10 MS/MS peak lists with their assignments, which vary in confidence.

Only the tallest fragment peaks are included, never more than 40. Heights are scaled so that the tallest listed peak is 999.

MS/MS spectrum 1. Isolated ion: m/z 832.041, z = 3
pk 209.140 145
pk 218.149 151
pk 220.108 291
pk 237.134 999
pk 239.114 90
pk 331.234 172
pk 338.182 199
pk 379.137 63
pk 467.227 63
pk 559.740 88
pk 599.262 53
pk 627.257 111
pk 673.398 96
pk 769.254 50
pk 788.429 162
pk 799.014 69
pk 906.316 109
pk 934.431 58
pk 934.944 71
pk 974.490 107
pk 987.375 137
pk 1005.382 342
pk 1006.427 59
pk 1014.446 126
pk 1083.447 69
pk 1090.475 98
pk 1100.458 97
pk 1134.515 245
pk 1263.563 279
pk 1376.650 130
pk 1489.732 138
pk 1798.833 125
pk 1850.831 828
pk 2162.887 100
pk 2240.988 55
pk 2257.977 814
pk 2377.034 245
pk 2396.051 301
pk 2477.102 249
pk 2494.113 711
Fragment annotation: -
Best hit: no reliable match

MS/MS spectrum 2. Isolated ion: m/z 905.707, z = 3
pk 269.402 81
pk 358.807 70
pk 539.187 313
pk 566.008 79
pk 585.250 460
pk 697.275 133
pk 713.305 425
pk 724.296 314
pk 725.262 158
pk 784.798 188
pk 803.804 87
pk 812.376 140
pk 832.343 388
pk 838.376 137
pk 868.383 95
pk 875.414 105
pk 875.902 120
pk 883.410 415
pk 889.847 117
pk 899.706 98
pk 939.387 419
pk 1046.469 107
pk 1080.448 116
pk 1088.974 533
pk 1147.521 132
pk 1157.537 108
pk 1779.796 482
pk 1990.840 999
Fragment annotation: 539.187 -> b5, 585.250 -> y4, 697.275 -> a6, 713.305 -> y5, 725.262 -> b6, 784.798 -> b13^2, 812.376 -> y6, 832.343 -> y13^2, 883.410 -> y7, 889.847 -> y14^2, 899.706 -> precursor-18^3, 939.387 -> y15^2, 1046.469 -> y8, 1080.448 -> y17-17^2, 1088.974 -> y17^2, 1147.521 -> y9, 1990.840 -> y16
Best hit: GNDDHWIVDTDYDTYAVQYSC(+57.02)R plus a sodium ion in place of a proton (+21.982 Da), site not determined
Match probability: 90%

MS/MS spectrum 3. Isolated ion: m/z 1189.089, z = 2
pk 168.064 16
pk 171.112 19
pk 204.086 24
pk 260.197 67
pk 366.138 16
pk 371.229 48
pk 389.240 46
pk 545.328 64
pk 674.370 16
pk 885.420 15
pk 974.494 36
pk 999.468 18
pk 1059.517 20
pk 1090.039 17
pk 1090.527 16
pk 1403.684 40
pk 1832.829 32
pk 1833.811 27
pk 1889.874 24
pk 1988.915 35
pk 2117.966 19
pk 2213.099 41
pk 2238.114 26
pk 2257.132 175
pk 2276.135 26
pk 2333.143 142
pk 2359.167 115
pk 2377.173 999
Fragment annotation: 260.197 -> y2, 371.229 -> y3-18, 389.240 -> y3, 1059.517 -> y20-18^2, 1988.915 -> b19, 2117.966 -> b20, 2213.099 -> b21-18, 2377.173 -> precursor
Best hit: QP(+15.99)AEKATSDEKDSVSNIATEIK
Match probability: 30%

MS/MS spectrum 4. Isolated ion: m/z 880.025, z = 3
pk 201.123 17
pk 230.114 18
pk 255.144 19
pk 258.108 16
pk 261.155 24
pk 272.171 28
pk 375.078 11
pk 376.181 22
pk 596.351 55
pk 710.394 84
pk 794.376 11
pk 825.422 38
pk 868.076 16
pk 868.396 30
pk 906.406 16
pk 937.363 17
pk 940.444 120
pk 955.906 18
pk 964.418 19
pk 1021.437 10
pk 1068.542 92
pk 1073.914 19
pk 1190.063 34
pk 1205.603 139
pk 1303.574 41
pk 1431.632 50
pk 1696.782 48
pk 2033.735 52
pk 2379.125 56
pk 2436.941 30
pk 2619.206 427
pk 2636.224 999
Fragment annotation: 201.123 -> b2, 261.155 -> y3, 376.181 -> y4, 937.363 -> y9, 1073.914 -> y20^2, 2033.735 -> y19
Best hit: VTSGFISGC(+57.02)SGHC(+57.02)TSYGTNC(+57.02)EN(+0.98)GGK
Match probability: 90%

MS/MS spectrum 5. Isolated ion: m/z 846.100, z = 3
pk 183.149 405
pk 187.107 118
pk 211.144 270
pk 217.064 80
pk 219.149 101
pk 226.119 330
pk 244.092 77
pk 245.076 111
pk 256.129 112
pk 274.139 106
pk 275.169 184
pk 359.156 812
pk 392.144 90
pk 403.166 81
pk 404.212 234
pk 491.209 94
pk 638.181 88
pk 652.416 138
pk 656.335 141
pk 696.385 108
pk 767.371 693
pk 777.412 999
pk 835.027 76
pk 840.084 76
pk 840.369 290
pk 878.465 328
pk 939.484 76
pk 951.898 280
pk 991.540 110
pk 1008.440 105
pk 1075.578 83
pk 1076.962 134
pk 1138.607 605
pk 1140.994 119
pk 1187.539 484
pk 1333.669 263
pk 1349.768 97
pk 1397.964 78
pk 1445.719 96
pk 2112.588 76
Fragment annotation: 187.107 -> b2, 256.129 -> b3-18, 274.139 -> b3, 275.169 -> y3, 403.166 -> b4-18, 404.212 -> y4, 777.412 -> y7, 840.084 -> precursor-17^3, 878.465 -> y8, 991.540 -> y9, 1138.607 -> y10, 1187.539 -> b12, 1333.669 -> b14-64
Best hit: SVSM(+15.99)PPKGDSGQPLFLTPYIEAGK via the M+1 peak
Match probability: 80%
Could also be: SVSMP(+15.99)PKGDSGQPLFLTPYIEAGK via the M+1 peak (confidence 5%); SVSMPP(+15.99)KGDSGQPLFLTPYIEAGK via the M+1 peak (confidence 5%)

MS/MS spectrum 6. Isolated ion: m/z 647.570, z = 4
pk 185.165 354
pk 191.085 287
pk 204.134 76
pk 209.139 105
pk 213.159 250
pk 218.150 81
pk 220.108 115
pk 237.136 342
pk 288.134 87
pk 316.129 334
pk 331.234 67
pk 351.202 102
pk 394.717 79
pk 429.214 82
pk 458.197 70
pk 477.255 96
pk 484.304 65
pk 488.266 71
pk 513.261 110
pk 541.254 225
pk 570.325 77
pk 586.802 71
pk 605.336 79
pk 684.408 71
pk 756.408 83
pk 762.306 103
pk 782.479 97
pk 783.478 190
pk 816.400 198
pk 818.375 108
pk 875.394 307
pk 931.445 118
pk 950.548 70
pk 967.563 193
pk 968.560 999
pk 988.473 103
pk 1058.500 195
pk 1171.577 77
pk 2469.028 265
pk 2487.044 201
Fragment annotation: 204.134 -> y2, 351.202 -> y3, 488.266 -> y4, 762.306 -> b7, 816.400 -> y7, 875.394 -> b8, 988.473 -> b9, 1058.500 -> y9, 1171.577 -> y10
Best hit: (+57.02)-SMGGKEDLIWELLNQAQEHFGK
Match probability: 20%
Could also be: SMGGK(+57.02)EDLIWELLNQAQEHFGK (confidence 10%); SMGGKE(+57.02)DLIWELLNQAQEHFGK (confidence 5%)

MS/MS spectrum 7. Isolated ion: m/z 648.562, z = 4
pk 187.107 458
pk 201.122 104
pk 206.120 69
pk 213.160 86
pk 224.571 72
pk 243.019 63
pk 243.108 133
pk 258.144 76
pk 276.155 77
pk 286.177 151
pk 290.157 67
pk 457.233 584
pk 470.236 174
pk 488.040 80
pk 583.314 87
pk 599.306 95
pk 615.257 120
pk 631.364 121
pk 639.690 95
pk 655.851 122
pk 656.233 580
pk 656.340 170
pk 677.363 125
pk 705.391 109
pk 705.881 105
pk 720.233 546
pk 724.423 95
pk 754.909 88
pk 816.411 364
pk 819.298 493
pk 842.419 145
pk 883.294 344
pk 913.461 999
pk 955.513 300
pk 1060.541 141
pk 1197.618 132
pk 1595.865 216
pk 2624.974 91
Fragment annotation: 258.144 -> y2-18, 276.155 -> y2, 286.177 -> int(SVV), 470.236 -> y3, 583.314 -> y4, 599.306 -> y9^2, 655.851 -> y10^2, 656.233 -> b6-64, 705.391 -> y11^2, 720.233 -> b6, 754.909 -> y12^2, 819.298 -> b7-64, 842.419 -> y6, 883.294 -> b7, 955.513 -> y7, 1197.618 -> y9, 1595.865 -> y13
Best hit: M(+15.99)PC(+57.02)AEDYLSVVLNQLC(+57.02)VLH(+57.02)EK
Match probability: 60%
Could also be: MP(+15.99)C(+57.02)AEDYLSVVLNQLC(+57.02)VLH(+57.02)EK (confidence 10%)

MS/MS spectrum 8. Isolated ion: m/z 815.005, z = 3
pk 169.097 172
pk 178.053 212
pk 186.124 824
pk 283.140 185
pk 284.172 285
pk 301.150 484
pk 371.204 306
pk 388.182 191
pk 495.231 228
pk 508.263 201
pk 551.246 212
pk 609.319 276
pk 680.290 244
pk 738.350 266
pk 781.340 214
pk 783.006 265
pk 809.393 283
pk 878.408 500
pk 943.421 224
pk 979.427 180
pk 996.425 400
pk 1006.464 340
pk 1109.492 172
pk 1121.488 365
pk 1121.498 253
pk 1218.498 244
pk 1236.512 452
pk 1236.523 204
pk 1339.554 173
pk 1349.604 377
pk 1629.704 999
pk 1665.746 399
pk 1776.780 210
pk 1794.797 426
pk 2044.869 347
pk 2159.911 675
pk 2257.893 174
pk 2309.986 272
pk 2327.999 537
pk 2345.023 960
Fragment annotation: 169.097 -> b2-17, 186.124 -> b2, 283.140 -> b3-18, 284.172 -> y2, 301.150 -> b3, 371.204 -> y3, 388.182 -> b4, 508.263 -> y4, 551.246 -> b5, 609.319 -> y5, 680.290 -> b6, 738.350 -> y6, 781.340 -> b7, 809.393 -> y7, 878.408 -> y8-98, 979.427 -> y17-98^2, 996.425 -> b9, 1006.464 -> y9-98, 1121.498 -> y10-98, 1236.523 -> y11-98, 1339.554 -> b12, 1349.604 -> y12-98, 1665.746 -> y15-98, 1794.797 -> y16-98, 2044.869 -> y18-98, 2159.911 -> y19-98, 2257.893 -> y19
Best hit: GKDSYETSQLDDQS(+79.97)AETHSHK
Match probability: 99%

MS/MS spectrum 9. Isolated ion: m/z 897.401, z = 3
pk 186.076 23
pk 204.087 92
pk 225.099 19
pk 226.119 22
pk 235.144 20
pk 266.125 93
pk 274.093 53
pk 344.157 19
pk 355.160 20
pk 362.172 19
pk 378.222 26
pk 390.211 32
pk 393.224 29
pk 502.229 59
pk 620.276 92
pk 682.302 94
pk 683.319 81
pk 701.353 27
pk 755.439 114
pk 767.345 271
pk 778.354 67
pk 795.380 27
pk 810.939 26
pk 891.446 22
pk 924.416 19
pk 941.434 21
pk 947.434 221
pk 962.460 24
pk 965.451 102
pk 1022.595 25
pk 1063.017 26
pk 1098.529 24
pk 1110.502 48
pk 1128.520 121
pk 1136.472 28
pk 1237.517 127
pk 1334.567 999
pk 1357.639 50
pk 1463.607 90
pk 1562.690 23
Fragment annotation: 226.119 -> int(QP), 266.125 -> b2, 355.160 -> int(PQE), 362.172 -> int(PTY), 393.224 -> y3, 502.229 -> int(PQEF), 620.276 -> b5, 682.302 -> y5, 767.345 -> b6, 778.354 -> y6-17, 795.380 -> y6, 924.416 -> y7, 947.434 -> b8-18, 965.451 -> b8, 1110.502 -> b9-18, 1128.520 -> b9, 1136.472 -> y9, 1237.517 -> y10, 1334.567 -> y11, 1463.607 -> y12, 1562.690 -> y13
Best hit: HQPQEFPTYVEPTN(-17.03)DEIC(+57.02)EAFR
Match probability: 70%

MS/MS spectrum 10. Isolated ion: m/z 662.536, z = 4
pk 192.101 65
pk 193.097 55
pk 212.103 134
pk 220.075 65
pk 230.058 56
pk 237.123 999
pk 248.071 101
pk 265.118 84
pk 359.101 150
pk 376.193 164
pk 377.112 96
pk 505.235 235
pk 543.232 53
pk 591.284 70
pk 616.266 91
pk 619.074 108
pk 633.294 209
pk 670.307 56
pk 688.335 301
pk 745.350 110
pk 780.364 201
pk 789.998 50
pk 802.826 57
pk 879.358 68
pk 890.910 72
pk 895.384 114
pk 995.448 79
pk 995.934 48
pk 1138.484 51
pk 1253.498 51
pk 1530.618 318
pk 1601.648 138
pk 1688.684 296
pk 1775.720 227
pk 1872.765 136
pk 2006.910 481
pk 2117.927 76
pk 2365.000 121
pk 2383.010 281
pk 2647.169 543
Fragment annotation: 220.075 -> int(C(+57.02)S-28), 230.058 -> int(C(+57.02)S-18), 237.123 -> a2, 248.071 -> int(C(+57.02)S), 265.118 -> b2, 359.101 -> int(C(+57.02)SE-18), 376.193 -> y3, 377.112 -> int(C(+57.02)SE), 505.235 -> y4, 616.266 -> y5-17, 633.294 -> y5, 780.364 -> y6, 890.910 -> y14^2, 895.384 -> y7, 995.448 -> y16-17^2, 1138.484 -> y9, 1253.498 -> y10, 2006.910 -> y16, 2117.927 -> y17-18, 2365.000 -> y19-18, 2383.010 -> y19
Best hit: TYC(+57.02)SEPEK(+57.02)VDKDNEDFQESNR
Match probability: 30%
Could also be: TYC(+57.02)SEPEKVDK(+57.02)DNEDFQESNR (confidence 30%); TYC(+57.02)SEPEKVD(+57.02)KDNEDFQESNR (confidence 10%)

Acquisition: The sample material stems from Homo sapiens. CSF 50 ul, RapigestSF denaturation, DTT reduction, IAM alkylation, overnight trypsin digestion, desalting; nanoLC (EASY-nLC 1000) Q Exactive Plus, 120 min gradient, DDA HCD. Digested with trypsin. Processing: isotope clusters collapsed and converted to charge 1; other peaks left as measured.